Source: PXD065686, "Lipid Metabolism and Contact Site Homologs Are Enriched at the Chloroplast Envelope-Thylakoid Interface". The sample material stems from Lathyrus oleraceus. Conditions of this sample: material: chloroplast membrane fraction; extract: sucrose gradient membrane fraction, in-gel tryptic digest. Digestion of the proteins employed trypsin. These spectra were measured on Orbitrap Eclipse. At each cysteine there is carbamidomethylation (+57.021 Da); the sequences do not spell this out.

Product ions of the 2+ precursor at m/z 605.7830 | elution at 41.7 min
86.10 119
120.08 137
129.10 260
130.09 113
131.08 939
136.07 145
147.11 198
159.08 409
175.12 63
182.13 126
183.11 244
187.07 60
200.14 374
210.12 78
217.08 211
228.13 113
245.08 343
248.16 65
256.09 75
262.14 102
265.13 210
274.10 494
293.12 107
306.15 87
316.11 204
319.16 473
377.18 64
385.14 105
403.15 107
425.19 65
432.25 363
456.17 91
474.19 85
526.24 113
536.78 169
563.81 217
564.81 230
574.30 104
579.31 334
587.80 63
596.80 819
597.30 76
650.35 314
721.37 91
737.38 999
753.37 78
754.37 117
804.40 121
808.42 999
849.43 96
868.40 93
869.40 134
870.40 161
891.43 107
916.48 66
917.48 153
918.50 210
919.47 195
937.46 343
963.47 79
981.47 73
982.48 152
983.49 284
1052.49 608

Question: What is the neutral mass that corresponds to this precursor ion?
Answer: A neutral mass of 1209.551 Da follows from (m/z − 1.00728) × 2.

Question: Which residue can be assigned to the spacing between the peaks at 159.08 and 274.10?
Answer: The peaks are 115.02 apart, matching aspartate (D) with residue mass 115.03.

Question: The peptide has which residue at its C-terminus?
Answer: Lysine (K).

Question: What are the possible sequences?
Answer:
- SADEASAFIGDK: confident

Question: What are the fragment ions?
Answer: 86.10 -> immonium L/I, 120.08 -> immonium F, 129.10 -> y1-H2O, 130.09 -> y1-NH3, 131.08 -> a2, 147.11 -> y1, 159.08 -> b2, 187.07 -> int AD, 217.08 -> int DE-CO, 245.08 -> int DE, 256.09 -> b3-H2O, 262.14 -> y2, 274.10 -> b3, 306.15 -> int SAF, 316.11 -> int ADE, 319.16 -> y3, 377.18 -> int ASAF, 385.14 -> b4-H2O, 403.15 -> b4, 432.25 -> y4, 456.17 -> b5-H2O, 474.19 -> b5, 579.31 -> y5, 650.35 -> y6, 737.38 -> y7, 808.42 -> y8, 937.46 -> y9, 1052.49 -> y10